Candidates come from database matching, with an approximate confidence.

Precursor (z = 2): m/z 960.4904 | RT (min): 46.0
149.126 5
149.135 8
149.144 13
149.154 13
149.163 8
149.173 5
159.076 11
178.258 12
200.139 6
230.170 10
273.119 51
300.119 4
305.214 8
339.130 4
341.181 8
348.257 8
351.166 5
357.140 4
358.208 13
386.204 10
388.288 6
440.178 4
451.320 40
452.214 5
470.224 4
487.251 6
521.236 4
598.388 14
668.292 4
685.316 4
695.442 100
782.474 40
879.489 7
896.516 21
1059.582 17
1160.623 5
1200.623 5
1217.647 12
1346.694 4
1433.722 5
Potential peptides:
  TGNITSEGTYNSPFK[TMTpro]	almost certain
Modified residues: a TMTpro tag on K15 | Calculated monoisotopic mass: 1918.9597 Da | Precursor error: +3.4 ppm | Share of listed intensity explained: 74% | Backbone bonds with an ion: 13 of 14 | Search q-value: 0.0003 | Protein's organism: Mus musculus | Precursor neutral mass: 1918.966 Da | Residues the ladder does not order: T1-G2
Peak identities:
451.320  y1
598.388  y2
695.442  y3
782.474  y4
896.516  y5
1059.582  y6
1160.623  y7
1217.647  y8
1346.694  y9
1433.722  y10
159.076  b2
273.119  b3
386.204  b4
487.251  b5
879.489  y5-17
1200.623  y8-17
470.224  b5-17
685.316  b7-18
358.208  a4
305.214  intact tag

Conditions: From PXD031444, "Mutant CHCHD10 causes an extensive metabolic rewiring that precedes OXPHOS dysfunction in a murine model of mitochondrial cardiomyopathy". The sample was taken from Mus musculus. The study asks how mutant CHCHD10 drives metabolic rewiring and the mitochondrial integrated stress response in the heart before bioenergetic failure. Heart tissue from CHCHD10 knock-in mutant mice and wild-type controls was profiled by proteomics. Experimental condition: material: heart. Proteins were proteolysed with trypsin. Run on Orbitrap Fusion Lumos, fragmented with HCD.